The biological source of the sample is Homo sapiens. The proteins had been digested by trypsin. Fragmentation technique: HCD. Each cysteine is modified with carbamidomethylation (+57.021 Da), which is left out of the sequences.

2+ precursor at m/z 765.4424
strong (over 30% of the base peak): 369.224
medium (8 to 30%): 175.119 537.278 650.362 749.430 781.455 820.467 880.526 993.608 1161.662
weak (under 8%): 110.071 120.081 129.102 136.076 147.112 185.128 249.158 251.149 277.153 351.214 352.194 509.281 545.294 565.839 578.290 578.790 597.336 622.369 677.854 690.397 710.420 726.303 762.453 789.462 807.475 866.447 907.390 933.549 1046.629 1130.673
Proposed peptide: LASQHLVAILDPPR
Conf.: very strong
Elemental formula: C69H116N20O19
Precursor mass error: -1.5 ppm
Protein match: tRNA (uracil-5-)-methyltransferase homolog A (TRMT2A, Q8IZ69)
Neutral mass: 1528.870 Da
Peak labels: y1 = 175.119, y3 = 369.224, y5 = 597.336, y6 = 710.420, y7 = 781.455, y8 = 880.526, y9 = 993.608, y10 = 1130.673, y10²⁺ = 565.839, b2 = 185.128, b5 = 537.278, b6 = 650.362, b7 = 749.430, b8 = 820.467, b9 = 933.549, b10 = 1046.629, b11 = 1161.662, y3-H2O = 351.214, y3-NH3 = 352.194, a5 = 509.281, a6 = 622.369, internal-HL = 251.149, H immonium = 110.071